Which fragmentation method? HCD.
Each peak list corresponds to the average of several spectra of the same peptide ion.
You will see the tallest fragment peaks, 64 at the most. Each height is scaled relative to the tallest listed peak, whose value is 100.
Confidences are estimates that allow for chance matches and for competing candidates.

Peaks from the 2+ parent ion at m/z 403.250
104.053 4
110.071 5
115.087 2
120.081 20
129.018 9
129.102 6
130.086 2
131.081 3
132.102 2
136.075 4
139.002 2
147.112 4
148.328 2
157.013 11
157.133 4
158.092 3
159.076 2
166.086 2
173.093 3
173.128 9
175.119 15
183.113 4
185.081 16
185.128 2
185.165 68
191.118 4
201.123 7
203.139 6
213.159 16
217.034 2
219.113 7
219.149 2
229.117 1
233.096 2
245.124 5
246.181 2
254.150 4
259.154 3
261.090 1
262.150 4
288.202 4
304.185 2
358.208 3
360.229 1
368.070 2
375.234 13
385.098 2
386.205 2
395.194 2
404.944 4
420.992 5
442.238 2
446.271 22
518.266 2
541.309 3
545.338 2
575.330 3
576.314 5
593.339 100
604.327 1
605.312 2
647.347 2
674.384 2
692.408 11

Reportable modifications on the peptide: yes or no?
No, nothing to report.

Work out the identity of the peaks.
- 175.119: y1
- 262.150: y2
- 375.234: y3
- 446.271: y4
- 593.339: y5
- 692.408: y6
- 213.159: b2
- 360.229: b3
- 158.092: y1-NH3
- 245.124: y2-NH3
- 358.208: y3-NH3
- 575.330: y5-H2O
- 576.314: y5-NH3
- 185.165: a2
- 157.133: internal-AL-CO
- 173.128: internal-LS-CO
- 183.113: internal-LS-H2O
- 185.128: internal-AL
- 191.118: internal-FA-CO
- 201.123: internal-LS
- 219.113: internal-FA
- 120.081: imm. F

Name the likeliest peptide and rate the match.
LVFALSR
Estimated probability: 0.99

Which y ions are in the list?
y1, y2, y3, y4, y5 and y6.

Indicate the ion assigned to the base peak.
m/z 593.339 is identified as y5, representing the last 5 residues (FALSR), charge 1+.

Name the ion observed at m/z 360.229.
The peak at m/z 360.229 comes from b3, that is, the first 3 residues (LVF), charge 1+.